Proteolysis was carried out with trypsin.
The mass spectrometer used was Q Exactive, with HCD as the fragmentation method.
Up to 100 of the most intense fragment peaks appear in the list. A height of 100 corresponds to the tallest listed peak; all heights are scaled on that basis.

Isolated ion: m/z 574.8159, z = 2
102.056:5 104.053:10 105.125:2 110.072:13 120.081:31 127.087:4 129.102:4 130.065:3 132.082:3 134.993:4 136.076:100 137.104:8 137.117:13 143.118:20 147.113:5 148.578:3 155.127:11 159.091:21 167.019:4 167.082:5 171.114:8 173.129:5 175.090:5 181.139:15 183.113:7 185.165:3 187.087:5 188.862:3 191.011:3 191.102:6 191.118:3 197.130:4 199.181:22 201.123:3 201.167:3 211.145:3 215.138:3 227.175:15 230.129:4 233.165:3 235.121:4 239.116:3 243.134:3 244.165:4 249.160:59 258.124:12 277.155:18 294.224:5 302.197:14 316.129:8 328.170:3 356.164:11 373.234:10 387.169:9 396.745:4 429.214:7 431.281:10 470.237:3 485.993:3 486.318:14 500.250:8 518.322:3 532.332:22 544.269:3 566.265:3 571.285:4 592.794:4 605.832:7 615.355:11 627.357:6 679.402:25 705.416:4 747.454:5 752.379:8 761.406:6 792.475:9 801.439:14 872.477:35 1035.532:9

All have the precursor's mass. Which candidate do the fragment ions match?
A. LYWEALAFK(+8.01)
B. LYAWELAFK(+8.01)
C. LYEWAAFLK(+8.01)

It is B, LYAWELAFK(+8.01). Matched b and y fragment ions: 7 for A, 9 for B and 5 for C.

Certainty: firm, 99%
Interpreted peaks: 102.056 -> imm E, 120.081 -> imm F, 136.076 -> imm Y, 137.117 -> y1-H2O, 155.127 -> y1, 159.091 -> imm W, 215.138 -> int EL-CO, 230.129 -> int AW-CO, 243.134 -> int EL, 249.160 -> a2, 258.124 -> int AW, 277.155 -> b2, 302.197 -> y2, 316.129 -> int WE, 373.234 -> y3, 387.169 -> int AWE, 429.214 -> int WEL, 486.318 -> y4, 500.250 -> int AWEL, 615.355 -> y5, 801.439 -> y6, 872.477 -> y7, 1035.532 -> y8